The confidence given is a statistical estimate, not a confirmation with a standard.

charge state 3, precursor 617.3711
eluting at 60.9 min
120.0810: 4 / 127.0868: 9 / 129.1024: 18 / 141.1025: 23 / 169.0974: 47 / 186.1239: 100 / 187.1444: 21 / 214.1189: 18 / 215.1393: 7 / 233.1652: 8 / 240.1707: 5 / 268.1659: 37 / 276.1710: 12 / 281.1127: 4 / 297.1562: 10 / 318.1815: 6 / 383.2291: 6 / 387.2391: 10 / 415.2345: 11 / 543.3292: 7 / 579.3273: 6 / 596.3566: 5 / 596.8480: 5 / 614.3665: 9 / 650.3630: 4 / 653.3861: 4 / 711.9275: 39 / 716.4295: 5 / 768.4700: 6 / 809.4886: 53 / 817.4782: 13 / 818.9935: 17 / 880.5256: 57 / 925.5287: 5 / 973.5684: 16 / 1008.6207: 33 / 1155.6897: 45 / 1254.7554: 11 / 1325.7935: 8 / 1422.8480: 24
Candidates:
- NVTLPAVFKAPIRPDIV - confident
Modified residues: none
Formula: C87H144N22O22
Cleavages seen: 9 of 16
From protein: Large ribosomal subunit protein uL4 (RPL4, P36578)
Protein positions: 21-37
Taxon: Homo sapiens
Observed mass: 1849.091 Da
Order taken from the database: N1-V2, P11-V17
Peaks accounted for: F immonium (120.08), int. PA-CO (141.10), int. PA (169.10), a2 (186.12), int. TL-CO (187.14), b2 (214.12), int. TL (215.14), int. PAV (268.17), int. FK (276.17), b3-H2O (297.16), int. AVF (318.18), int. TLPA (383.23), int. PAVF (415.23), int. PAVFK (543.33), int. PIRPD (579.33), int. PAVFKA (614.37), y13²⁺ (711.93), y14²⁺ (768.47), y7 (809.49), y15²⁺ (818.99), y8 (880.53), y9 (1008.62), y10 (1155.69), y11 (1254.76), y12 (1325.79), y13 (1422.85)

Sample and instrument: Sample species: Homo sapiens. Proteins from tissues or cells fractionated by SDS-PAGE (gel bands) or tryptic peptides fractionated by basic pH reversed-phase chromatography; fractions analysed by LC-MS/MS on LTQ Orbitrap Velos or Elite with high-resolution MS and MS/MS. Sample details: clinical group: histologically normal; time: adult; material: natural killer cells; extract: basic reversed-phase peptide fractionation; method: basic reversed-phase fractionation, LTQ Orbitrap Elite; fraction: 14. Fragmentation = HCD.